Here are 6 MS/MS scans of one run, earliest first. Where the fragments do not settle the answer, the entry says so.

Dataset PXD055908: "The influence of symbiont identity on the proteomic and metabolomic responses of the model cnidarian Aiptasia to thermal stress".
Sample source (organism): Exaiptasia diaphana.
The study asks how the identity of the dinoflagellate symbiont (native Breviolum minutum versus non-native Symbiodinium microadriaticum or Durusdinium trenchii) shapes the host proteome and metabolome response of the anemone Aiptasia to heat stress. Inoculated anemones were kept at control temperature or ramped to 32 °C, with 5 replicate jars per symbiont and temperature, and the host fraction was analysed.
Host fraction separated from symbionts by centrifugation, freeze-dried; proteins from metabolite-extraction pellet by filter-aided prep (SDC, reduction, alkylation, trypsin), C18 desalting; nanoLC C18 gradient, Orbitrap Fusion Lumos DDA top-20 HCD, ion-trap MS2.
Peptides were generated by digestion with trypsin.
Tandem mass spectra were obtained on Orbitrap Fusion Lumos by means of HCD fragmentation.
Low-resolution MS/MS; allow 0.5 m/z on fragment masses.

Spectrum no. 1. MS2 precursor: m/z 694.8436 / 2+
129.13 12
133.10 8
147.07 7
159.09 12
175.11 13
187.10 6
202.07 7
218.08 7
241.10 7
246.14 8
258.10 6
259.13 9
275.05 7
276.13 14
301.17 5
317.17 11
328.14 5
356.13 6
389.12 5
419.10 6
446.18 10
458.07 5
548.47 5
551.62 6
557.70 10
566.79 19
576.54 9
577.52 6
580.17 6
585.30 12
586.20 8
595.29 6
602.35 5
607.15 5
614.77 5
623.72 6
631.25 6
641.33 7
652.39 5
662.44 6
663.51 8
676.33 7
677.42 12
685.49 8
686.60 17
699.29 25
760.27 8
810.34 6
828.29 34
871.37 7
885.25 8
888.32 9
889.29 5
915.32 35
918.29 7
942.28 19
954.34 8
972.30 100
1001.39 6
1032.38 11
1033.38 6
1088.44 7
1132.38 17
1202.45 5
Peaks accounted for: [(147.07, "y(1)"), (275.05, "y(2)"), (389.12, "y(3)"), (760.27, "y(6)"), (888.32, "y(7)"), (1001.39, "y(8)"), (1088.44, "y(9)"), (1202.45, "y(10)"), (187.10, "b(2)"), (301.17, "b(3)"), (129.13, "y(1)-H2O"), (258.10, "y(2)-NH3"), (871.37, "y(7)-NH3"), (159.09, "a(2)"), (889.29, "y(7) isotope")]
Candidate: SVNSLQD[Carbamidomethyl]QANQK, probability 0.35

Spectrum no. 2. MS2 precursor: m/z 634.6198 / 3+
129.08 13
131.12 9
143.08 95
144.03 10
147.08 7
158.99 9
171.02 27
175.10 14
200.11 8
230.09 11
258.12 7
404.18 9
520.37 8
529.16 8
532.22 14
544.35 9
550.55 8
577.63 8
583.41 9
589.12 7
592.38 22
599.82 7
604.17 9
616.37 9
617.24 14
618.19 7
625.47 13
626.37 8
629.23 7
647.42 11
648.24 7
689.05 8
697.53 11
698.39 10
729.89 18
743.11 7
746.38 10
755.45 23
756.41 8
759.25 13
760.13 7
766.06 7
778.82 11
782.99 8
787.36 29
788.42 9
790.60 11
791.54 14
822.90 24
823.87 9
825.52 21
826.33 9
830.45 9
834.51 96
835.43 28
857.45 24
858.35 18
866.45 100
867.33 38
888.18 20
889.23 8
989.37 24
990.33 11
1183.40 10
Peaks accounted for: [(175.10, "y(1)"), (404.18, "y(3)"), (532.22, "y(4)"), (759.25, "y(6)"), (989.37, "y(8)"), (1183.40, "y(9)"), (592.38, "y(9)^2"), (729.89, "y(11)^2"), (787.36, "y(12)^2"), (822.90, "y(13)^2"), (866.45, "y(14)^2"), (171.02, "b(2)"), (258.12, "b(3)"), (629.23, "b(11)^2"), (857.45, "y(14)-H2O^2"), (143.08, "a(2)"), (230.09, "a(3)"), (760.13, "y(6) isotope"), (990.33, "y(8) isotope")]
Candidate: AVSADM[Oxidation]QH[Carbamidomethyl]TENIQNDR, probability 0.75

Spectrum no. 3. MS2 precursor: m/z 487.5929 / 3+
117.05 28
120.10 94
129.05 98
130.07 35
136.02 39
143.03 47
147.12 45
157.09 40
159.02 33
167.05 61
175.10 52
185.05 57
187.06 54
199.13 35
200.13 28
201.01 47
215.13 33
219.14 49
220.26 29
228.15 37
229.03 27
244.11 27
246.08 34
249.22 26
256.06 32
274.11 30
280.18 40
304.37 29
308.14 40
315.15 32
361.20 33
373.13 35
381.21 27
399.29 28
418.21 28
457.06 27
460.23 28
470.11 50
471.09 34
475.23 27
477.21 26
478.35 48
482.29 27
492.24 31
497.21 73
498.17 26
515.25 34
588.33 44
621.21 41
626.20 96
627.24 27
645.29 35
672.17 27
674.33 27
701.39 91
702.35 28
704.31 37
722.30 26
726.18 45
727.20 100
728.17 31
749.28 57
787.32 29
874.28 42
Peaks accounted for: [(175.10, "y(1)"), (497.21, "y(4)"), (249.22, "y(4)^2"), (626.20, "y(5)"), (308.14, "b(2)"), (492.24, "b(4)"), (621.21, "b(5)"), (722.30, "b(6)"), (418.21, "b(7)^2"), (157.09, "y(1)-H2O"), (167.05, "a(1)"), (280.18, "a(2)"), (498.17, "y(4) isotope"), (627.24, "y(5) isotope")]
Candidate: H[Carbamidomethyl]IALETLEGHQR, probability 0.65; alternatively [Carbamidomethyl]-HIALETLEGHQR, probability 0.05
Positional isomers that this scan does not fully resolve.

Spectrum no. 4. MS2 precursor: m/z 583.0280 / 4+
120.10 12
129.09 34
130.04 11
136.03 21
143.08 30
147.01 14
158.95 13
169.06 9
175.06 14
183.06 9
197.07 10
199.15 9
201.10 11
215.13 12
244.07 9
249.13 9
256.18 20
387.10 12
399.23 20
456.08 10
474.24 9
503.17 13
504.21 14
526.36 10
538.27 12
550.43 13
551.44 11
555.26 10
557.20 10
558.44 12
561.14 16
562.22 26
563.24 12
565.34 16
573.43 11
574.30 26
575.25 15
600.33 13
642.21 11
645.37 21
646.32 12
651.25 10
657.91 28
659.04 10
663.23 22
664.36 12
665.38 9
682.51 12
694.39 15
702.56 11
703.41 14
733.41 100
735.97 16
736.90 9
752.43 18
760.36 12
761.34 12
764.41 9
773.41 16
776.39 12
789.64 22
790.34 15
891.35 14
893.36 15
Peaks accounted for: [(175.06, "y(1)"), (399.23, "y(3)"), (562.22, "y(4)"), (663.23, "y(5)"), (776.39, "y(6)"), (891.35, "y(7)"), (773.41, "y(13)^2"), (201.10, "b(2)"), (183.06, "b(2)-H2O"), (387.10, "b(4)-H2O"), (136.03, "imm Y"), (563.24, "y(4) isotope"), (664.36, "y(5) isotope")]
Candidate: EAGM[Oxidation]SYKPVESELDLTYSHR at M+1, probability 0.99
Formula: C100H154N26O36S
Protein match: glucose-6-phosphate dehydrogenase (NADP(+)) (A0A913XUC5)
Protein's organism: Exaiptasia diaphana

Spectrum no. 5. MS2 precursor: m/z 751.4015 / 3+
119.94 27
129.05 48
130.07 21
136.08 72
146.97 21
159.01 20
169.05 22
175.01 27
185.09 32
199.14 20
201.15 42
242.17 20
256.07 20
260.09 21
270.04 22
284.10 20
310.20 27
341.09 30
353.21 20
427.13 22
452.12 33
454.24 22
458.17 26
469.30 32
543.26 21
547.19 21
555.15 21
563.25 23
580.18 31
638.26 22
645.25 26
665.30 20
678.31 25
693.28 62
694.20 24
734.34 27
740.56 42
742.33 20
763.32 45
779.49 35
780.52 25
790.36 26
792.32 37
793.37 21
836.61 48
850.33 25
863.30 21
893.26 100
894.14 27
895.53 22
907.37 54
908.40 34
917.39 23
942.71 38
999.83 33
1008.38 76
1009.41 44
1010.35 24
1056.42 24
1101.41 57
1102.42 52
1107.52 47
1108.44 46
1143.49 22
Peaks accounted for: [(175.01, "y(1)"), (201.15, "y(3)^2"), (458.17, "y(4)"), (763.32, "y(7)"), (850.33, "y(8)"), (907.37, "y(9)"), (454.24, "y(9)^2"), (1008.38, "y(10)"), (1107.52, "y(11)"), (740.56, "y(14)^2"), (790.36, "y(15)^2"), (159.01, "b(2)"), (270.04, "y(2)-H2O"), (256.07, "b(3)-H2O"), (917.39, "b(19)-H2O^2"), (547.19, "a(6)"), (908.40, "y(9) isotope"), (1009.41, "y(10) isotope")]
Candidate: TGDTSIVVSD[Carbamidomethyl]IVTGSPAHGLLR, probability 0.65

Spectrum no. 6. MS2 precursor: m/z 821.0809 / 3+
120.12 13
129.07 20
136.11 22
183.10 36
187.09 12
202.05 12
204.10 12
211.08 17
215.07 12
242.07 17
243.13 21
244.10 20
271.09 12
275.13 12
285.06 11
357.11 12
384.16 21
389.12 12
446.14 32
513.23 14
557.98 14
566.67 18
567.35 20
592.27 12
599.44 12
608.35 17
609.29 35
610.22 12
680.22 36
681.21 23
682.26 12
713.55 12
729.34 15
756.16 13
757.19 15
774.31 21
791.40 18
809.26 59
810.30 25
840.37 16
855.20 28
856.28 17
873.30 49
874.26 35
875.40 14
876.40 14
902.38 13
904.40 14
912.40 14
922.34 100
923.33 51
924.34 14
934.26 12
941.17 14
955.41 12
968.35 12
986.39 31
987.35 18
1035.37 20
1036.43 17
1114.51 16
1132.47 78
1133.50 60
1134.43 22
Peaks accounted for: -
Candidate: no confident match